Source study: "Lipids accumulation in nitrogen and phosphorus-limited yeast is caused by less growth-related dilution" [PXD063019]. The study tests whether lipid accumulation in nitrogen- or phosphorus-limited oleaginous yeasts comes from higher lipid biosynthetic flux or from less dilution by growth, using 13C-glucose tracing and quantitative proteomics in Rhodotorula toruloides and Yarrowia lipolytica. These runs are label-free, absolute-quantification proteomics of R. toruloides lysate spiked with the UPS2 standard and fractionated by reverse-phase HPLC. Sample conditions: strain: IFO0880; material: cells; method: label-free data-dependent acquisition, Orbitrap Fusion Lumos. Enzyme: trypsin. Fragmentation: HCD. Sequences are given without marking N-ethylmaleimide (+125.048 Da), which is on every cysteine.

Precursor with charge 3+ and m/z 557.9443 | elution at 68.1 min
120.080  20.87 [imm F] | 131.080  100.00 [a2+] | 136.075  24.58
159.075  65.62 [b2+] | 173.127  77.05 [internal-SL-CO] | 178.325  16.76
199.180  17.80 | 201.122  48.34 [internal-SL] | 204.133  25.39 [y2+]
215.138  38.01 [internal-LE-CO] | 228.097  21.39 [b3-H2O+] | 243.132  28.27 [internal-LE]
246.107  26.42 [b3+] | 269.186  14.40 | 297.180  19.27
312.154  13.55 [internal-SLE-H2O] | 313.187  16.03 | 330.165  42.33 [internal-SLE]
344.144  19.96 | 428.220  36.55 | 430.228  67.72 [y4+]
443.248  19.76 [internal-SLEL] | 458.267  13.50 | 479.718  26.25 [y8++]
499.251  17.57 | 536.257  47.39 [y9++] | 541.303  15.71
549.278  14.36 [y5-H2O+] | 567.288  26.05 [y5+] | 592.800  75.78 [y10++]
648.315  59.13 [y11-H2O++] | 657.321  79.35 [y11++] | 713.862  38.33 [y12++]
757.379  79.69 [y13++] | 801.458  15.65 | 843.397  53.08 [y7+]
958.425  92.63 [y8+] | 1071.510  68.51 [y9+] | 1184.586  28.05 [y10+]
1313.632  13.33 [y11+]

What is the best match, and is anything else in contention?
- SASLELLDFEHPEGK, almost certain

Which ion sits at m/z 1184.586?
Peak at m/z 1184.586, assigned y10+: the last 10 residues (LLDFEHPEGK), charge 1+.

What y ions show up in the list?
y2, y4, y5, y7, y8, y9, y10, y11, y12 and y13.

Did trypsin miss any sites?
None.

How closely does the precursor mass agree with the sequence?
Against the calculated m/z of 557.9457, the error is -2.4 ppm.